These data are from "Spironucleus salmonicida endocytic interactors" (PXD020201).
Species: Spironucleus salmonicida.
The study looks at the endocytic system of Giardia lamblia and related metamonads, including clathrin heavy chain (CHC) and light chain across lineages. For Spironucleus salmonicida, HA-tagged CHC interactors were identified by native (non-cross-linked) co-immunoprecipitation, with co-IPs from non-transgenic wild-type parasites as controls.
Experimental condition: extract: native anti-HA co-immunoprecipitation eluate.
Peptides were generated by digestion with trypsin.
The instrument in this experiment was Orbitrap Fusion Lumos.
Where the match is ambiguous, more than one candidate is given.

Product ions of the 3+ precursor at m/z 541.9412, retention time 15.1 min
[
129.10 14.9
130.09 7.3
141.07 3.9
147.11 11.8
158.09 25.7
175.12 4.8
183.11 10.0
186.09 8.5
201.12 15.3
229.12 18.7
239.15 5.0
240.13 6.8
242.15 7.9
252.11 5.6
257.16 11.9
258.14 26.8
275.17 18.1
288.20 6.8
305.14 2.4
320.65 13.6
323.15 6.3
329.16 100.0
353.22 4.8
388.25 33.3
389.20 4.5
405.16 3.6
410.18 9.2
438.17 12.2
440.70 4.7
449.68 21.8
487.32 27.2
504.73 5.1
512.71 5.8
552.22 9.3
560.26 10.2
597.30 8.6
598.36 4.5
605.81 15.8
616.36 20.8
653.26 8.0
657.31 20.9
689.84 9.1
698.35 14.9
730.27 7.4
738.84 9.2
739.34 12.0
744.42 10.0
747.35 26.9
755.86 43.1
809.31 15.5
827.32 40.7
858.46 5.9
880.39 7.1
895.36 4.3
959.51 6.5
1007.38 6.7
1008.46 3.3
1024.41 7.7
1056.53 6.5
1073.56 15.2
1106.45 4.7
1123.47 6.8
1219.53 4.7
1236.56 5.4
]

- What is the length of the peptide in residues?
  It has 14 residues.

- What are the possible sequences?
  IDNAHNTNQEVLQK
Estimated confidence: firm

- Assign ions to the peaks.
  y1-H2O = 129.10, y1-NH3 = 130.09, y1 = 147.11, int NA-CO = 158.09, int NA = 186.09, a2 = 201.12, b2 = 229.12, int LQ = 242.15, int HN = 252.11, y2-H2O = 257.16, y2-NH3 = 258.14, y2 = 275.17, int NAH = 323.15, y3 = 388.25, int DNAH = 438.17, b8 2+ = 440.70, y4 = 487.32, b9 2+ = 504.73, y10-NH3 2+ = 597.30, y5-H2O = 598.36, y10 2+ = 605.81, y5 = 616.36, y12-NH3 2+ = 689.84, y12 2+ = 698.35, y6 = 744.42, y13-NH3 2+ = 747.35, y13 2+ = 755.86, y7 = 858.46, b8 = 880.39, y8 = 959.51, y9-NH3 = 1056.53, y9 = 1073.56, b11-NH3 = 1219.53, b11 = 1236.56

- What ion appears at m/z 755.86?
  The ion observed at m/z 755.86 is y13 2+. It represents the last 13 residues (DNAHNTNQEVLQK), charge 2+.